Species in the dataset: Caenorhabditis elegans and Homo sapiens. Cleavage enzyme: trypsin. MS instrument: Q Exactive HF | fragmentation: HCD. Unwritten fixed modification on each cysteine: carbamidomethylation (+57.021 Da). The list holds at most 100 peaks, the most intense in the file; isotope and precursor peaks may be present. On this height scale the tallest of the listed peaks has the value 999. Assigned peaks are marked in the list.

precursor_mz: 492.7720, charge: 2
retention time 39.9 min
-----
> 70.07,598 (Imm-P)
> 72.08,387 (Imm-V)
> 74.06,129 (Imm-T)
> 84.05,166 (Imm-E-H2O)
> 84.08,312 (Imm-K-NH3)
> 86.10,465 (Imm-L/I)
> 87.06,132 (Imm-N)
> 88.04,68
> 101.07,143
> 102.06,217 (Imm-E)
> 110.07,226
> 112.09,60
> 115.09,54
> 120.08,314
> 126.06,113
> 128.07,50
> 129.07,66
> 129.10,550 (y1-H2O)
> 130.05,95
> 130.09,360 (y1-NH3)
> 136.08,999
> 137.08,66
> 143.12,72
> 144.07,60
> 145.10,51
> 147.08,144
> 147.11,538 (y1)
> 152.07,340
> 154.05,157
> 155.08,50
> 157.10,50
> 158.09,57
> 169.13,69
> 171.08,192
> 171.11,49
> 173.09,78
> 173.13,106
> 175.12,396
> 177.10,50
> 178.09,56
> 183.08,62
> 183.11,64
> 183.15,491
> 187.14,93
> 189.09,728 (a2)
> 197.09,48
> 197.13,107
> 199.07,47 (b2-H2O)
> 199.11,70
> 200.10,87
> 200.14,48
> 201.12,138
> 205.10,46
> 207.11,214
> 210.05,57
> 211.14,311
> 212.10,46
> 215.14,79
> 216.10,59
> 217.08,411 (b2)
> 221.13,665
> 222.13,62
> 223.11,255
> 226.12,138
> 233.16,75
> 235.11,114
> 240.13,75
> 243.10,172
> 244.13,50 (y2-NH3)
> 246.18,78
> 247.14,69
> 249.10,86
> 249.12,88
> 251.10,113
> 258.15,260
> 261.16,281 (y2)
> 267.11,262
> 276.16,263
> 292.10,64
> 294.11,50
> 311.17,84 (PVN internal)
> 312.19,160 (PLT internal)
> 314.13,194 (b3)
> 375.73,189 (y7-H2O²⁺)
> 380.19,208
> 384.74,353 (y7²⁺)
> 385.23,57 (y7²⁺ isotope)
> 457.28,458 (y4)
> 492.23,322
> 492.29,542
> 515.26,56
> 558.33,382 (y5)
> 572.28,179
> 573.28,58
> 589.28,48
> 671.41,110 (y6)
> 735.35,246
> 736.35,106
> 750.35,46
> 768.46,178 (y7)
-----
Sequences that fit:
- SEPLTPVNK (prob. 99%)
Formula: C43H73N11O15
Calculated mass: 983.5288 Da
Precursor error: +0.7 ppm
Intensity explained: 41%
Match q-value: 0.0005
Measured neutral mass: 983.529 Da